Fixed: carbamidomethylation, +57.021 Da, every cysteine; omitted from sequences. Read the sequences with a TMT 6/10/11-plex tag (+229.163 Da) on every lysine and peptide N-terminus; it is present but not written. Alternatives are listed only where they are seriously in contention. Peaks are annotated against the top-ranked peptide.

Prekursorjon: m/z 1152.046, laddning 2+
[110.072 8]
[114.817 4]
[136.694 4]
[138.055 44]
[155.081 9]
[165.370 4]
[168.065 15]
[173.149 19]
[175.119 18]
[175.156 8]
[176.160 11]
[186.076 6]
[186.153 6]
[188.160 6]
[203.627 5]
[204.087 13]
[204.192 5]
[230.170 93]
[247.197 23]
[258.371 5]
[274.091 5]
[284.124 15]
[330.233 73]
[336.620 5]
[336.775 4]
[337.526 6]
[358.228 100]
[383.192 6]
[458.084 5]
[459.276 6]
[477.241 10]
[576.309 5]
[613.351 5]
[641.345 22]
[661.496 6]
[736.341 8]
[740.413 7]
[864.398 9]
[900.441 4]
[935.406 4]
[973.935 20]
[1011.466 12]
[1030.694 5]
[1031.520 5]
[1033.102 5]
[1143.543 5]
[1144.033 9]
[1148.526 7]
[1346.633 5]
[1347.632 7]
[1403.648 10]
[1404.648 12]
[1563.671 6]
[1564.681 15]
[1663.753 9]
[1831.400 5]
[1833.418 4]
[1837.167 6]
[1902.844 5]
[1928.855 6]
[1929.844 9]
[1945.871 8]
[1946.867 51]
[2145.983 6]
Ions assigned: immonium H at 110.072 | y1 at 175.119 | intact tag at 230.170 | PGE internal at 284.124 | a1 at 330.233 | b1 at 358.228 | PGEV internal at 383.192 | y4 at 477.241 | y5 at 576.309 | a4 at 613.351 | b4 at 641.345 | y6 at 736.341 | b5 at 740.413 | y7 at 864.398 | b6 at 900.441 | y8 at 1011.466 | y9 at 1148.526 | y11 at 1346.633 | y11 iso1 at 1347.632 | y12 at 1403.648 | y12 iso1 at 1404.648 | y13 at 1563.671 | y17 at 1945.871
Call: QPGEVCGPTHFQCVSTNR (99%)
Monoisotopic mass: 2302.0786 Da
Bond coverage: 12 of 17
Measured neutral mass: 2302.077 Da
Residues the ladder does not order: P2-E4, P8-T9, S15-N17

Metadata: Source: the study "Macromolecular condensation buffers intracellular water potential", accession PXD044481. The material is from Mus musculus. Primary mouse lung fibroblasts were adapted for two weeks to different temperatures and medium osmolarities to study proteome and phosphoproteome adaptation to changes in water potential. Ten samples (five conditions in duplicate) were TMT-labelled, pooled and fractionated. Sample conditions: material: primary lung fibroblasts; tmt channels: control, hypoosmotic, hyperosmotic, low temperature, high temperature (duplicates) mixed in one run. Digested with trypsin. The fragmentation method was HCD, and the measurements were made on Q Exactive.